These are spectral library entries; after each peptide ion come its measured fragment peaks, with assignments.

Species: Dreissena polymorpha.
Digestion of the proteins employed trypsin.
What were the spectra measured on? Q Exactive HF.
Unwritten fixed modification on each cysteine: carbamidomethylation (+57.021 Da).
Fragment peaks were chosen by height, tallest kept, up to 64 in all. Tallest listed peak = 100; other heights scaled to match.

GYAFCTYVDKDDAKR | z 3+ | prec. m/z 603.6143
127.09	7	?
129.10	43	?
130.09	5	?
133.04	8	imm. C(cam)
136.08	88	imm. Y
147.11	3	?
159.09	9	?
165.10	8	?
170.06	8	?
171.08	5	?
175.12	26	y1
191.12	16	internal AF-CO
193.10	100	a2
197.13	3	?
207.11	5	?
215.14	6	?
219.11	7	internal AF
221.09	37	b2
226.12	6	?
234.09	3	internal CT-CO
235.14	3	?
237.12	5	internal TY-CO
242.15	3	?
262.08	7	internal CT
265.12	6	internal TY
288.20	2	?
292.13	12	b3
308.11	9	internal FC
318.15	2	?
374.25	19	y3
379.14	3	internal AFC
407.14	6	internal CTY-H2O
409.15	2	internal FCT
424.22	2	y7 2+
425.15	6	internal CTY
473.75	5	y8 2+
489.28	13	y4
534.27	3	?
555.28	6	y9 2+
569.30	6	?
582.87	6	?
605.80	9	y10 2+
622.80	2	?
644.31	2	?
658.40	2	?
682.38	5	?
685.83	14	y11 2+
732.40	19	y6
740.37	11	?
741.38	2	?
747.38	3	?
748.38	3	?
759.36	11	y12 2+
794.87	9	y13 2+
795.36	3	?
834.41	8	?
847.43	31	y7
892.43	11	?
946.49	21	y8
962.46	3	?
964.49	3	?
1003.46	7	?
1109.56	17	y9
1210.60	16	y10
Assignment confidence: 0.99

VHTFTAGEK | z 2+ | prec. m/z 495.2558
70.07	19	?
72.08	33	imm. V
84.08	73	imm. K-NH3
86.10	45	?
101.07	10	?
102.06	10	imm. E
110.07	91	imm. H
120.08	17	imm. F
127.09	9	?
129.10	100	y1-H2O
130.09	35	y1-NH3
136.08	35	?
147.11	29	y1
166.06	62	?
175.12	38	?
209.14	11	a2
220.11	28	?
237.14	78	b2
239.11	10	internal HT
276.15	11	y2
404.21	14	y4
436.71	37	y8-H2O 2+
445.72	35	y8 2+
652.33	16	y6
753.37	48	y7
Assignment confidence: 0.99

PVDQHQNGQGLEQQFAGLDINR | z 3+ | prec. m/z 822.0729
169.13	33	a2
171.11	12	internal GL
175.12	42	y1
187.14	17	?
195.08	6	?
197.13	18	b2
201.12	12	?
213.09	15	?
215.14	18	?
219.15	16	?
240.10	18	internal EQ-H2O
247.14	25	?
258.11	7	internal EQ
272.14	7	y2-NH3
286.18	12	?
312.16	12	b3
402.25	61	y3
430.24	13	?
447.21	13	?
458.29	23	?
517.28	29	y4
522.73	19	b10-NH3 2+
531.24	21	b10 2+
549.28	6	a5
565.27	12	?
573.78	14	?
574.29	22	?
577.27	18	b5
630.36	7	y5
652.31	15	b12 2+
687.38	84	y6
705.33	15	b6
715.35	25	?
716.33	6	b13 2+
758.42	100	y7
765.41	17	?
771.88	6	?
774.42	46	?
813.90	19	?
819.37	15	b7
876.39	6	b8
882.37	6	?
905.48	90	y8
921.49	60	?
1004.46	25	b9
1015.52	13	?
1016.52	26	y9-NH3
1033.55	37	y9
1034.53	19	?
1058.54	39	?
1061.47	21	b10
1084.57	6	?
1127.57	6	?
1144.58	22	y10-NH3
1161.59	20	y10
1162.63	9	?
1172.58	32	?
1174.56	20	b11
1185.46	27	?
1255.61	11	?
1290.65	22	y11
1298.57	16	?
1303.59	14	b12
1429.71	6	?
Assignment confidence: 0.99